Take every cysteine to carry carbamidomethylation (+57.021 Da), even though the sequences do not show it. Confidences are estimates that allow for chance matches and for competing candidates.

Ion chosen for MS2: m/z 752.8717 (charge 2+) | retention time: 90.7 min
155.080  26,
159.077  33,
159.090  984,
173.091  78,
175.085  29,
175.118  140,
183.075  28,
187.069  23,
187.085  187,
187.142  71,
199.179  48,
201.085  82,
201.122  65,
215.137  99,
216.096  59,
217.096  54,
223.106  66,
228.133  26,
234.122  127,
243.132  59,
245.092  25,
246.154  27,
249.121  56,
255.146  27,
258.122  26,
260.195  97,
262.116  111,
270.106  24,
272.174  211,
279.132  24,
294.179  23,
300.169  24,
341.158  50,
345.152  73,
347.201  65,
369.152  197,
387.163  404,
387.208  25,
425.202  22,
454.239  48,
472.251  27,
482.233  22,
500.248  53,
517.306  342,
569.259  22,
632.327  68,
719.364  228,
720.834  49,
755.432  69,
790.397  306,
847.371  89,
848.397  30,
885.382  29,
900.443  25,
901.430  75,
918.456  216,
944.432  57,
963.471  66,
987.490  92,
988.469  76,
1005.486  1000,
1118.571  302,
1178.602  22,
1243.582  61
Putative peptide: EAWISQASDGLTAR [0.99]
Mods: none; Precursor error: -1.9 ppm; Bonds covered: 11 of 13; Measured neutral mass: 1503.729 Da; Residues whose order the peaks leave open: E1-A2, G10-L11
Ions assigned:
155.080  26 "?",
159.077  33 "AS internal",
159.090  984 "imm(W)",
173.091  78 "a2+",
175.085  29 "?",
175.118  140 "y1+",
183.075  28 "b2-H2O+",
187.069  23 "?",
187.085  187 "?",
187.142  71 "LT-CO internal",
199.179  48 "?",
201.085  82 "b2+",
201.122  65 "IS internal",
215.137  99 "LT internal",
216.096  59 "SQ internal",
217.096  54 "?",
223.106  66 "?",
228.133  26 "?",
234.122  127 "?",
243.132  59 "?",
245.092  25 "?",
246.154  27 "y2+",
249.121  56 "?",
255.146  27 "?",
258.122  26 "AW internal",
260.195  97 "?",
262.116  111 "?",
270.106  24 "?",
272.174  211 "WI-CO internal",
279.132  24 "?",
294.179  23 "?",
300.169  24 "WI internal",
341.158  50 "?",
345.152  73 "?",
347.201  65 "y3+",
369.152  197 "b3-H2O+",
387.163  404 "b3+",
387.208  25 "?",
425.202  22 "?",
454.239  48 "?",
472.251  27 "a4+",
482.233  22 "b4-H2O+",
500.248  53 "b4+",
517.306  342 "y5+",
569.259  22 "?",
632.327  68 "y6+",
719.364  228 "y7+",
720.834  49 "?",
755.432  69 "?",
790.397  306 "y8+",
847.371  89 "?",
848.397  30 "?",
885.382  29 "?",
900.443  25 "y9-H2O+",
901.430  75 "y9-NH3+",
918.456  216 "y9+",
944.432  57 "?",
963.471  66 "?",
987.490  92 "?",
988.469  76 "y10-NH3+",
1005.486  1000 "y10+",
1118.571  302 "y11+",
1178.602  22 "?",
1243.582  61 "?"

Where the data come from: The peptides come from proteins digested with trypsin. Spectra were acquired on Q Exactive.